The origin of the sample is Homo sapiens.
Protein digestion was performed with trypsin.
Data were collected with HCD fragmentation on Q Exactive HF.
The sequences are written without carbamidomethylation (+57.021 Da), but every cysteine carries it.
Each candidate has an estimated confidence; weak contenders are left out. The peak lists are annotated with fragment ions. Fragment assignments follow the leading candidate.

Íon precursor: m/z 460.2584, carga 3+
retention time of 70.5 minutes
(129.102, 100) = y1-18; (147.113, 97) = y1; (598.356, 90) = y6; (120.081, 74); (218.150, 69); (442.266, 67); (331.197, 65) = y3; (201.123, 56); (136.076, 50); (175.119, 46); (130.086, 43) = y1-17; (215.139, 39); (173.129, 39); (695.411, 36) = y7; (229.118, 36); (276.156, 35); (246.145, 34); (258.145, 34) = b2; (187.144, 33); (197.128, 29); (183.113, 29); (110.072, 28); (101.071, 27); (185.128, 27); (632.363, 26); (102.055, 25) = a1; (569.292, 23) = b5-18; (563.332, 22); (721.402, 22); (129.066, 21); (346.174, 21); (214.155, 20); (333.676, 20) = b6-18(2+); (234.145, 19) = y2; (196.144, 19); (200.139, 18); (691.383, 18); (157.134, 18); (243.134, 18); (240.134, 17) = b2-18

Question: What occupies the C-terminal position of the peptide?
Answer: K = lysine.

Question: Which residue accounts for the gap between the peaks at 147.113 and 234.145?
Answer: The step is 87.032; serine (S) has residue mass 87.032 and matches it.

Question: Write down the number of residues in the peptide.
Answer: A total of 13 residues.

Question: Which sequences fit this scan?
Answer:
1. EKELSPPPGLPSK	99%

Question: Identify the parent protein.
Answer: Kinesin-like protein KIF21A (KIF21A, Q7Z4S6), residues 1208 to 1220.